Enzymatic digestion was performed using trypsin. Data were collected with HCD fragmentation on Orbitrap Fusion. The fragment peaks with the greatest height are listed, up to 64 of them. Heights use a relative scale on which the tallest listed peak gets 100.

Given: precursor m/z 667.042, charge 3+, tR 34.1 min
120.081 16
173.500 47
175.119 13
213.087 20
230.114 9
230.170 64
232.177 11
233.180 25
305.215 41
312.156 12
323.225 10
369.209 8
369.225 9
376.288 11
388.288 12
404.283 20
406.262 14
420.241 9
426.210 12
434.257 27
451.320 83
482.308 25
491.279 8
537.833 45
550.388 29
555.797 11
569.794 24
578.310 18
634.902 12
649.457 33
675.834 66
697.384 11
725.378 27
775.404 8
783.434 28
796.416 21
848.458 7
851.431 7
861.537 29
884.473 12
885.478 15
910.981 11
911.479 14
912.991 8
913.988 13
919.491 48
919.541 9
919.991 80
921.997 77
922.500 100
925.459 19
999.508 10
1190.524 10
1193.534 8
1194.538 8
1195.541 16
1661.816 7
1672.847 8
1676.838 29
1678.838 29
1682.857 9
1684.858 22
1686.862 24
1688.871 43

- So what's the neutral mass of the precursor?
  Mass (neutral) 1998.104 Da, computed as (m/z − 1.00728) × 3.

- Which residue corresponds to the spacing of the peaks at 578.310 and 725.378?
  The step is 147.068; phenylalanine (F) has residue mass 147.068 and matches it.

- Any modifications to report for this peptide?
  Yes, the peptide carries a TMTpro tag on the N-terminus and a TMTpro tag on K13.

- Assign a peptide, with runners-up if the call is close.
  [TMTpro]-EGSFAEGRPDVVK[TMTpro] (confidence 99%)

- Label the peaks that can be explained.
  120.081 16 immonium F
173.500 47 n/a
175.119 13 n/a
213.087 20 n/a
230.114 9 n/a
230.170 64 n/a
232.177 11 n/a
233.180 25 n/a
305.215 41 whole tag
312.156 12 int PDV
323.225 10 n/a
369.209 8 n/a
369.225 9 n/a
376.288 11 n/a
388.288 12 n/a
404.283 20 n/a
406.262 14 a1
420.241 9 n/a
426.210 12 int GRPD
434.257 27 b1
451.320 83 y1
482.308 25 n/a
491.279 8 b2
537.833 45 y7²⁺
550.388 29 y2
555.797 11 n/a
569.794 24 b8²⁺
578.310 18 b3
634.902 12 n/a
649.457 33 y3
675.834 66 b10²⁺
697.384 11 a4
725.378 27 b4
775.404 8 n/a
783.434 28 y12²⁺
796.416 21 b5
848.458 7 n/a
851.431 7 n/a
861.537 29 y5
884.473 12 n/a
885.478 15 n/a
910.981 11 n/a
911.479 14 n/a
912.991 8 n/a
913.988 13 n/a
919.491 48 n/a
919.541 9 n/a
919.991 80 n/a
921.997 77 n/a
922.500 100 n/a
925.459 19 b6
999.508 10 n/a
1190.524 10 n/a
1193.534 8 n/a
1194.538 8 n/a
1195.541 16 n/a
1661.816 7 n/a
1672.847 8 n/a
1676.838 29 n/a
1678.838 29 n/a
1682.857 9 n/a
1684.858 22 n/a
1686.862 24 n/a
1688.871 43 n/a

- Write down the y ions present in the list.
  y1, y2, y3, y5, y7 and y12.

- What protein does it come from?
  Breast cancer anti-estrogen resistance protein 3 homolog (Bcar3, D3ZAZ5), residues 275 to 287.